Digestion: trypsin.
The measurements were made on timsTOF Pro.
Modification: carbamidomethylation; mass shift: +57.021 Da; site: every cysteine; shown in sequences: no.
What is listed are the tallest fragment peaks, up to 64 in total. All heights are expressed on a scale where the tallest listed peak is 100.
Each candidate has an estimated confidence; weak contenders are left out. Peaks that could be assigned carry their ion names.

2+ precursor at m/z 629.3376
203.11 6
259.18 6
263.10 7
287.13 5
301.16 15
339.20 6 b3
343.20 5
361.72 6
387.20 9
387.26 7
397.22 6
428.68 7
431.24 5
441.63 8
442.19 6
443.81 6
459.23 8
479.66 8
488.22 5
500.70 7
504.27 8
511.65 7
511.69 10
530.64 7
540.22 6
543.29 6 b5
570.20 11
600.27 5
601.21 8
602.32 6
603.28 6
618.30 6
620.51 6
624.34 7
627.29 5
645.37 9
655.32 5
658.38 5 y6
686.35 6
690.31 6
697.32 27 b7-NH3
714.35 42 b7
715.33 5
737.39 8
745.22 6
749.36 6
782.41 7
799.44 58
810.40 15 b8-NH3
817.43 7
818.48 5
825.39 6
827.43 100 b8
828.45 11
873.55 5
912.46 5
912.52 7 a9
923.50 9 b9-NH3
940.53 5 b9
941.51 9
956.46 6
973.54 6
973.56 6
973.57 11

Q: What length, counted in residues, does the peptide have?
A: Residue count: 12.

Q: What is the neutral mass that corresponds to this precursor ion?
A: By the relation M = (m/z − 1.00728) × 2, M is 1256.661 Da.

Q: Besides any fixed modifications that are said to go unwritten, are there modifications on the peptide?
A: No reportable modification.

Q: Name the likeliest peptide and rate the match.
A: IPQGFGNLLEGL (99%)

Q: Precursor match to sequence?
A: By calculation the m/z is 629.3455, which means an error of -12.6 ppm.

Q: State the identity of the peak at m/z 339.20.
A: m/z 339.20: b3, the first 3 residues (IPQ), charge 1+.

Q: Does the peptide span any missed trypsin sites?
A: None present.

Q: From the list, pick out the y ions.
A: y6.